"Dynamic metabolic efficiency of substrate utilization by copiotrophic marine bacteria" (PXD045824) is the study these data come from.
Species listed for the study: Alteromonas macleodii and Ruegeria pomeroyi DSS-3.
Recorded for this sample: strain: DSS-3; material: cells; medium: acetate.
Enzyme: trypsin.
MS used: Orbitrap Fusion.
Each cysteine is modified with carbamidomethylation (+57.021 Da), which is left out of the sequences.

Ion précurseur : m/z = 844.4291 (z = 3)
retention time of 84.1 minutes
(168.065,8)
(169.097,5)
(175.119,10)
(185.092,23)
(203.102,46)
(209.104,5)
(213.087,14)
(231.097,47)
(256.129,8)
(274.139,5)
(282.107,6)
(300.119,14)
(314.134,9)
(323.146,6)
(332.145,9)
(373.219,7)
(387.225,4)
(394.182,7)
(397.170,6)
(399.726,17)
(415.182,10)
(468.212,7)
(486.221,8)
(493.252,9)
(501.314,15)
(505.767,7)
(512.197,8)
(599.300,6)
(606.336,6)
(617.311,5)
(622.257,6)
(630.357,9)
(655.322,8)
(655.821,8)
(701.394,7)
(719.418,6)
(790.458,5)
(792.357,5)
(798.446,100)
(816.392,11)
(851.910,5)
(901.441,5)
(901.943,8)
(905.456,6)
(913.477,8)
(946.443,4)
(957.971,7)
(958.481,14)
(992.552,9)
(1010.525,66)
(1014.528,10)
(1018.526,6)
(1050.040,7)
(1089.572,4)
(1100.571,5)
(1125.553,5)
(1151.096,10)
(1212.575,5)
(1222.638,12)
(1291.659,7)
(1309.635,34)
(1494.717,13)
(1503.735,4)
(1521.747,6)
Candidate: TETTALIVAHGQPSDPDPAEAALAR [near certain]
Mass error: -0.3 ppm | Bonds covered: 19 of 24 | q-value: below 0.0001 | Source protein: Cobalamin biosynthesis protein CbiX (SPO2745, Q5LPV4) | Location: 25-49
Fragment matches:
(168.065,8) n/a
(169.097,5) internal-PA
(175.119,10) y1
(185.092,23) internal-PS
(203.102,46) a2
(209.104,5) internal-AH
(213.087,14) b2-H2O
(231.097,47) b2
(256.129,8) internal-TTA-H2O
(274.139,5) internal-TTA
(282.107,6) internal-PSD-H2O
(300.119,14) internal-PSD
(314.134,9) b3-H2O
(323.146,6) internal-HGQ
(332.145,9) b3
(373.219,7) n/a
(387.225,4) internal-TTAL
(394.182,7) internal-AHGQ
(397.170,6) internal-PSDP
(399.726,17) y8++
(415.182,10) b4-H2O
(468.212,7) n/a
(486.221,8) b5-H2O
(493.252,9) n/a
(501.314,15) y5
(505.767,7) y10++
(512.197,8) internal-PSDPD
(599.300,6) b6-H2O
(606.336,6) n/a
(617.311,5) b6
(622.257,6) n/a
(630.357,9) y6
(655.322,8) y13++
(655.821,8) y13++ M+1
(701.394,7) y7
(719.418,6) n/a
(790.458,5) n/a
(792.357,5) n/a
(798.446,100) y8
(816.392,11) y16++
(851.910,5) y17++
(901.441,5) y18++
(901.943,8) y18++ M+1
(905.456,6) n/a
(913.477,8) y9
(946.443,4) n/a
(957.971,7) n/a
(958.481,14) n/a
(992.552,9) n/a
(1010.525,66) y10
(1014.528,10) y20++
(1018.526,6) n/a
(1050.040,7) y21++
(1089.572,4) n/a
(1100.571,5) y22++
(1125.553,5) y11
(1151.096,10) y23++
(1212.575,5) y12
(1222.638,12) b12
(1291.659,7) n/a
(1309.635,34) y13
(1494.717,13) y15
(1503.735,4) b15-H2O
(1521.747,6) b15